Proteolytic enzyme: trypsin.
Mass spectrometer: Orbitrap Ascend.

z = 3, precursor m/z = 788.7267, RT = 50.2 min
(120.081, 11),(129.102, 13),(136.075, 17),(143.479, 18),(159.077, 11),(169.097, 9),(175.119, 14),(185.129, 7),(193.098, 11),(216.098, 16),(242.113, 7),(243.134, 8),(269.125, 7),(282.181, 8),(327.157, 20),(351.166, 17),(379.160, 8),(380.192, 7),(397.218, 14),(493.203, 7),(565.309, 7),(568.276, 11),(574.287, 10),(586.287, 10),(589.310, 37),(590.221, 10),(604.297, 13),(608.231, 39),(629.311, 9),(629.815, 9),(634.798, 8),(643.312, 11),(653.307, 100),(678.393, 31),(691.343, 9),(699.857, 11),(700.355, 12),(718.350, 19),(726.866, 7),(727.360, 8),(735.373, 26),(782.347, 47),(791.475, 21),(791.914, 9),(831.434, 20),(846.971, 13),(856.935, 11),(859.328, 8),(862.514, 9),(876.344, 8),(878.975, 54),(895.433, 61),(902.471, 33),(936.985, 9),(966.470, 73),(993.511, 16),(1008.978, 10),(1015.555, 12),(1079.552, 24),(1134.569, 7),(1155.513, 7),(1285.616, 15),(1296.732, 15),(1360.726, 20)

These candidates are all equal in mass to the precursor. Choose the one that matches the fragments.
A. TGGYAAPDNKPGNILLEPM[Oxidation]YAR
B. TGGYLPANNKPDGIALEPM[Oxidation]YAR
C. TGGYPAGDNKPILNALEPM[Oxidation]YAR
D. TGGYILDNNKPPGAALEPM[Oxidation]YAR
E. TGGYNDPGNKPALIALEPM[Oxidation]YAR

The peptide is TGGYNDPGNKPALIALEPM[Oxidation]YAR (E). For the b and y ions, the match counts are 11 for A, 18 for B, 14 for C, 14 for D and 21 for E.

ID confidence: 0.98
Peak assignments: [(136.075, "imm(Y)"), (159.077, "b2"), (169.097, "PA internal"), (175.119, "y1"), (185.129, "AL internal"), (216.098, "b3"), (243.134, "LE internal"), (269.125, "PGN internal"), (282.181, "PAL internal"), (327.157, "y5²⁺"), (351.166, "a4"), (379.160, "b4"), (397.218, "PGNK internal"), (493.203, "b5"), (565.309, "PGNKPA internal"), (589.310, "y5-CH4SO"), (590.221, "b6-H2O"), (608.231, "b6"), (634.798, "b13-NH3²⁺"), (643.312, "b13²⁺"), (653.307, "y5"), (691.343, "b14-NH3²⁺"), (699.857, "b14²⁺"), (700.355, "b14²⁺+i"), (718.350, "y6-CH4SO"), (726.866, "b15-NH3²⁺"), (735.373, "b15²⁺"), (782.347, "y6"), (791.914, "b16²⁺"), (831.434, "y7-CH4SO"), (846.971, "y16-CH4SO²⁺"), (859.328, "b9-NH3"), (876.344, "b9"), (878.975, "y16²⁺"), (895.433, "y7"), (902.471, "y8-CH4SO"), (966.470, "y8"), (993.511, "y18²⁺"), (1015.555, "y9-CH4SO"), (1079.552, "y9"), (1155.513, "b12-NH3"), (1285.616, "b13"), (1296.732, "y12-CH4SO"), (1360.726, "y12")]